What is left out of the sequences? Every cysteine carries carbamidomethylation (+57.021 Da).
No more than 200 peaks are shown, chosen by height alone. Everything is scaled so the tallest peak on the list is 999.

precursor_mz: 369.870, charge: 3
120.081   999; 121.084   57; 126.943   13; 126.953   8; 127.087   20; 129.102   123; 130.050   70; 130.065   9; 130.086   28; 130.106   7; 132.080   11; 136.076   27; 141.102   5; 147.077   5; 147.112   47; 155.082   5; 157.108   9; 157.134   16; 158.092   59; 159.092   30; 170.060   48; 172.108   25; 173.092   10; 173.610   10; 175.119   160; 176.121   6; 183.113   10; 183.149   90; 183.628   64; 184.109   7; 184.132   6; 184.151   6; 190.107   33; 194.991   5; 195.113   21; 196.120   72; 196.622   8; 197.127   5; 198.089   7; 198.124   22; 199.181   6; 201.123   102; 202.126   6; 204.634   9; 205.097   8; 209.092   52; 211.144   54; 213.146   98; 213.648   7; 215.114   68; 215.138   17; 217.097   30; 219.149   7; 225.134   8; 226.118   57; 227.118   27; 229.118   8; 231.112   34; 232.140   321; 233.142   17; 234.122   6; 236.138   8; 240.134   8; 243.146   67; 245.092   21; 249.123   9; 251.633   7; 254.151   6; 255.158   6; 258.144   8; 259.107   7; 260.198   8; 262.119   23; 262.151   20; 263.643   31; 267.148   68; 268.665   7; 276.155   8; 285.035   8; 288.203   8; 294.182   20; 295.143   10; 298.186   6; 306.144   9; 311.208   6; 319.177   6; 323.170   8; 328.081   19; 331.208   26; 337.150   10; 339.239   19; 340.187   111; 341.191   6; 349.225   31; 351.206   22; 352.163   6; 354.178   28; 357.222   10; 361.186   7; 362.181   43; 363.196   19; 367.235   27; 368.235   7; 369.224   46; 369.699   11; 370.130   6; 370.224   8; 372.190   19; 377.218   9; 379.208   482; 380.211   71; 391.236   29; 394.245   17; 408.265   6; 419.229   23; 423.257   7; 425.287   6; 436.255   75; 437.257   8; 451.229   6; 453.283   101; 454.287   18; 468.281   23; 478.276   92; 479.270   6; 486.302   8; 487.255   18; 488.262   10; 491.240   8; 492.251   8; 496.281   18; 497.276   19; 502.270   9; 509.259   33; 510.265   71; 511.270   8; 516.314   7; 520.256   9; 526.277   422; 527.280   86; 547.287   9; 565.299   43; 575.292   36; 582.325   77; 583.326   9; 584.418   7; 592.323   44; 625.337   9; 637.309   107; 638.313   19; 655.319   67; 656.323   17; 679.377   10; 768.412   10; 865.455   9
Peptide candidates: {"NKPIEFFGR": 0.99}
Calculated mass: 1106.5873 Da
Bonds covered: 8 of 8
Labelled peaks: 175.119 y(1) +R; 232.140 y(2) +G; 379.208 y(3) +F; 190.107 y(3)++; 526.277 y(4) +F; 263.643 y(4)++; 655.319 y(5) +E; 768.412 y(6) +I; 865.455 y(7) +P; 497.276 y(8)++ +K; 243.146 b(2) +NK; 453.283 b(4) +PI; 582.325 b(5) +E; 157.108 y(1)-H2O; 158.092 y(1)-NH3; 215.114 y(2)-NH3; 362.181 y(3)-NH3; 637.309 y(5)-H2O; 225.134 b(2)-H2O; 226.118 b(2)-NH3; 323.170 b(3)-NH3; 436.255 b(4)-NH3; 565.299 b(5)-NH3; 425.287 a(4); 183.149 int(PI-CO); 205.097 int(FG); 211.144 int(PI); 267.148 int(FF-CO); 295.143 int(FF); 339.239 int(KPI); 340.187 int(PIE); 352.163 int(FFG); 468.281 int(KPIE); 487.255 int(PIEF); 120.081 immonium F; 121.084 immonium F iso1; 176.121 y(1) iso1; 233.142 y(2) iso1; 341.191 int(PIE) iso1; 380.211 y(3) iso1; 437.257 b(4)-NH3 iso1; 454.287 b(4) iso1; 488.262 int(PIEF) iso1; 527.280 y(4) iso1; 583.326 b(5) iso1; 638.313 y(5)-H2O iso1; 656.323 y(5) iso1

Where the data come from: Proteins were digested with trypsin. Fragmentation = HCD.